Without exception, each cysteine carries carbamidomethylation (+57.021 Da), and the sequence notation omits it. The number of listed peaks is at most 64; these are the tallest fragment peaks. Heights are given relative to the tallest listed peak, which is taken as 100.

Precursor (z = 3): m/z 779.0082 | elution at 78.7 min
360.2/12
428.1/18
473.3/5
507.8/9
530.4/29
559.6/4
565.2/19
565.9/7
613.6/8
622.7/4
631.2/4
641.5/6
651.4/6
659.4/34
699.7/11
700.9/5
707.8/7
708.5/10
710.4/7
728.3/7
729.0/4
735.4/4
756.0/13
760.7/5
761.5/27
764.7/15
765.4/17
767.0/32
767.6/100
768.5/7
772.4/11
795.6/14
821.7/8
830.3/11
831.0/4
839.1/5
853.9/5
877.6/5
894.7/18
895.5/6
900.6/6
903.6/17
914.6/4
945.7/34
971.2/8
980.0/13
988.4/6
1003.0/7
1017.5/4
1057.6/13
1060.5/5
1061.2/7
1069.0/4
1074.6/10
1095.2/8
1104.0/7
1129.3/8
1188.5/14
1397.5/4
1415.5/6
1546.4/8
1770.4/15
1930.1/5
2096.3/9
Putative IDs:
  QSDDGKDGNDDNGNMLEGLK(+27.99)GK: 90%
Modifications: formylation on K20 | Error: -0.1 ppm | Organism: Trichonephila clavipes | Neutral mass: 2334.003 Da | Stretches of unproven order: G5-D7, N9-D11, K20-K22
Annotated peaks:
* 659.4 = y6
* 945.7 = y18²⁺
* 767.0 = y14²⁺
* 530.4 = y5
* 565.2 = b11-H2O²⁺
* 428.1 = b4-H2O
* 894.7 = b17-H2O²⁺
* 903.6 = y8
* 1188.5 = y11
* 795.6 = y15²⁺
* 1057.6 = y10-NH3 or b20-H2O²⁺
* 360.2 = y3
* 772.4 = y7
* 830.3 = b16-H2O²⁺ or b16-NH3²⁺
* 1074.6 = y10
* 507.8 = b10-H2O²⁺
* 1003.0 = y19²⁺
* 707.8 = b14-H2O²⁺
* 728.3 = b7-H2O
* 1104.0 = y21²⁺
* 641.5 = y6-H2O
* 1415.5 = b14-NH3
* 988.4 = b19²⁺
* 839.1 = b16²⁺
* 1060.5 = y20²⁺
* 473.3 = y4
* 1017.5 = y9

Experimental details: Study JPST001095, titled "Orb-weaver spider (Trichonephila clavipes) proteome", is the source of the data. This sample is of Trichonephila clavipes origin. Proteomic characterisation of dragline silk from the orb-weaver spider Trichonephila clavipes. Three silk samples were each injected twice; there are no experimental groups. Sample conditions: material: dragline silk. The peptides result from digestion with trypsin. The measurements were made on LTQ Orbitrap. Expect fragment mass errors of up to 0.5 m/z.